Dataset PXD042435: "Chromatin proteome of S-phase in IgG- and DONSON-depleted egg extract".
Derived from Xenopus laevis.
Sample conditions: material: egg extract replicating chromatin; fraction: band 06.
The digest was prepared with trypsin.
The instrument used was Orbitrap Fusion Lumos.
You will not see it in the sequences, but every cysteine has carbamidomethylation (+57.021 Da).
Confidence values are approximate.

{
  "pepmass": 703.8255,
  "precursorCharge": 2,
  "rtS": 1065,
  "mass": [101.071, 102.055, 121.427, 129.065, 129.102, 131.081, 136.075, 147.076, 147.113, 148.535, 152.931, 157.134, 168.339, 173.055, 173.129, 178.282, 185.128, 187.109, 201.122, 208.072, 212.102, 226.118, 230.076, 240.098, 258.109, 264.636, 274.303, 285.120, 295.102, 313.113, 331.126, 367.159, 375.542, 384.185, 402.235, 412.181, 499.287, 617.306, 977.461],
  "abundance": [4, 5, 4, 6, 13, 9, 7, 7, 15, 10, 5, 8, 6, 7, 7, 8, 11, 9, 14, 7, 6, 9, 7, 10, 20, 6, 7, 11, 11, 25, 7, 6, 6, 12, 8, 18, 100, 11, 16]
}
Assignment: GDGTVSFEDPPSAK
ID confidence: very strong, 99%
PTMs: none
Molecular formula: C60H91N15O24
Calculated monoisotopic mass: 1405.6361 Da
Error: +0.2 ppm
Measured neutral mass: 1405.636 Da
Marked peaks:
102.06 → Imm-E
129.10 → y1-H2O
147.11 → y1
173.06 → b2
187.11 → internal VS
201.12 → y2-NH3
230.08 → b3
313.11 → b4-H2O
331.13 → b4
402.24 → y4
412.18 → b5-H2O
499.29 → y5
977.46 → y9